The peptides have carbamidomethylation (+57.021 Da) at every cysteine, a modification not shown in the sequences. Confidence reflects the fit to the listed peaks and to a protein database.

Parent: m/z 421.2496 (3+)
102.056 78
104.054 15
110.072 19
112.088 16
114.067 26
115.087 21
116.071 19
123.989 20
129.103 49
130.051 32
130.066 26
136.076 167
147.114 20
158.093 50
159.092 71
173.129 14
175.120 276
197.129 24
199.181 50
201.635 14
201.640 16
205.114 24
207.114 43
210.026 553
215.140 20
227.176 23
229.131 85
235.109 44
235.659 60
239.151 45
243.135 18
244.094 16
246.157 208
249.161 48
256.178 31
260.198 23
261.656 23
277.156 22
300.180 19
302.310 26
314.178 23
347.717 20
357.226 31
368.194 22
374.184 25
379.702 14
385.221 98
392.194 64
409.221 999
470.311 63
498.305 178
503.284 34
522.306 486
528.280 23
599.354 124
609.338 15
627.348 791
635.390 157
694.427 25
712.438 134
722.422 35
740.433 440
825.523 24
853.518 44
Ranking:
  VRELELLYAR, 0.99
Mods: none
Calculated monoisotopic mass: 1260.7190 Da
Intensity explained: 81%
Backbone bonds with an ion: 8 of 9
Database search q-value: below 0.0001
Neutral mass: 1260.727 Da
Residues whose order the peaks leave open: V1-R2
Fragment matches: y1 +R = 175.120, y2 +A = 246.157, y3 +Y = 409.221, y3^2+ = 205.114, y4 +L = 522.306, y4^2+ = 261.656, y5 +L = 635.390, b2 +VR = 256.178, b3 +E = 385.221, b4 +L = 498.305, b5 +E = 627.348, b5^2+ = 314.178, b6 +L = 740.433, b7 +L = 853.518, y1-NH3 = 158.093, y2-NH3 = 229.131, y3-NH3 = 392.194, b2-NH3 = 239.151, b3-NH3 = 368.194, b5-H2O = 609.338, b6-H2O = 722.422, a3 = 357.226, a4 = 470.311, a5 = 599.354, a6 = 712.438, a7 = 825.523, int(LL-CO) = 199.181, int(YA-CO) = 207.114, int(EL-CO) = 215.140, int(LL) = 227.176, int(YA) = 235.109, int(EL) = 243.135, int(LY-CO) = 249.161, int(LY) = 277.156, int(RELE) = 528.280, immonium E = 102.056, immonium R-NH3 = 112.088, immonium Y = 136.076

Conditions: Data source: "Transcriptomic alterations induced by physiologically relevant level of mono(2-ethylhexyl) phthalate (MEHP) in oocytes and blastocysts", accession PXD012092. Taxonomy: Bos taurus. Experimental condition: material: in vitro matured oocytes (pool of 200). enzyme=trypsin. The measurements were made on Q Exactive.